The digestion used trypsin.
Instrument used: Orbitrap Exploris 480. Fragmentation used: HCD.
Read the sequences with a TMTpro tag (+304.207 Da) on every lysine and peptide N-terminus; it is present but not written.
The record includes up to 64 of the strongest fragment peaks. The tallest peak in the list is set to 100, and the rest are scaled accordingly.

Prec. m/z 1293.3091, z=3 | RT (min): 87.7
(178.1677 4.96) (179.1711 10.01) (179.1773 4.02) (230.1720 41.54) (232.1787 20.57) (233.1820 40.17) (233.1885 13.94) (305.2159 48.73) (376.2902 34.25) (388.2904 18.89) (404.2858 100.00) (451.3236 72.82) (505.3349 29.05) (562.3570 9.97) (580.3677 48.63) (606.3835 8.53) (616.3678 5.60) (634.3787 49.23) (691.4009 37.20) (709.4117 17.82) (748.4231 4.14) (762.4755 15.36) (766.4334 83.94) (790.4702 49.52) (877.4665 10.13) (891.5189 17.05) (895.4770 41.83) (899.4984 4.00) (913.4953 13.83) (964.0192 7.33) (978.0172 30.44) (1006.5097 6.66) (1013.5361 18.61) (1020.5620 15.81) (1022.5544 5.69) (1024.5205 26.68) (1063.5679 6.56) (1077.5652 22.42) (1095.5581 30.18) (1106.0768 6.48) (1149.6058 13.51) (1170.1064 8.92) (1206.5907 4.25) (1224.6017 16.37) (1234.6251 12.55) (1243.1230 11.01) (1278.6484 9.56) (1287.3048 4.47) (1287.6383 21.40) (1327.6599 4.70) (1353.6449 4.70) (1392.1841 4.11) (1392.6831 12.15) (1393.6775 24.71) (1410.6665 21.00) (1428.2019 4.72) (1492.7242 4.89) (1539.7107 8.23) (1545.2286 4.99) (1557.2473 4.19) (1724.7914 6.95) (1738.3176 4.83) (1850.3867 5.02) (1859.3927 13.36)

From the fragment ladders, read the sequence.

The neutral mass is 3876.905 Da for the 3+ precursor at m/z 1293.3091.

y ladder, starting at 19.018 for water plus a proton, read from the C-terminus:
y1 451.3236: +432.3058 = K(+304.21)
y2 580.3677: +129.0441 = E
y3 709.4117: +129.0440 = E
y4 766.4334: +57.0217 = G
y5 895.4770: +129.0436 = E
y6 1024.5205: +129.0435 = E
y7 1095.5581: +71.0376 = A
y8 1224.6017: +129.0436 = E
y9 1353.6449: +129.0432 = E
y10 1410.6665: +57.0216 = G
y11 1539.7107: +129.0442 = E
y13 1724.7914: +185.0807 = a gap, perhaps A + N, or G + Q
MH+ exceeds the last y ion by 2153.12, corresponding to residues left unassigned

b ladder (N-terminus first), start = proton (1.007):
b1 404.2858: +403.2785 = V with the terminal +304.21
b2 505.3349: +101.0491 = T
b3 634.3787: +129.0438 = E
b4 691.4009: +57.0222 = G
b5 790.4702: +99.0693 = V
b6 891.5189: +101.0487 = T
b7 1020.5620: +129.0431 = E
b8 1149.6058: +129.0438 = E
b9 1278.6484: +129.0426 = E
b10 1393.6775: +115.0291 = D

The complement of y 1724.7914 lies 760.45 from b 1393.6775: residues left unassigned

These singly charged ions give only part of the sequence: VTEGVTEEED<760.45><185.0807>EGEEAEEGEEK.

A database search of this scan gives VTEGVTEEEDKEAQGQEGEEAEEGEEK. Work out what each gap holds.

- K(+304.21)EAQ: calculated 760.440, observed 760.45
- GQ: calculated 185.080, observed 185.0807
The peptide's calculated mass is 3876.869 Da.

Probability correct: 0.99
Ions assigned: {"b1": 404.2858, "y4": 766.4334, "y1": 451.3236, "b5": 790.4702, "b3": 634.3787, "tag ion": 305.2159, "y2": 580.3677, "y5": 895.4770, "b4": 691.4009, "a1": 376.2902, "b12(2+)": 978.0172, "y7": 1095.5581, "b2": 505.3349, "y6": 1024.5205, "b10": 1393.6775, "b14(2+)": 1077.5652, "prec-NH3(3+)": 1287.6383, "y10": 1410.6665, "b13(2+)": 1013.5361, "y3": 709.4117, "b6": 891.5189, "y8": 1224.6017, "b7": 1020.5620, "a5": 762.4755, "b11(2+)": 913.4953, "b8": 1149.6058, "b17(2+)": 1234.6251, "b20(2+)+i": 1392.6831, "y17(2+)": 1243.1230, "y5-H2O": 877.4665, "y2-H2O": 562.3570, "b9": 1278.6484, "b16(2+)": 1170.1064, "a3": 606.3835, "y11": 1539.7107, "y13": 1724.7914, "y6-H2O": 1006.5097, "b15(2+)": 1106.0768, "b3-H2O": 616.3678, "b19(2+)": 1327.6599, "y9": 1353.6449, "prec-H2O(3+)": 1287.3048, "y8-H2O": 1206.5907, "y4-H2O": 748.4231, "b20(2+)": 1392.1841}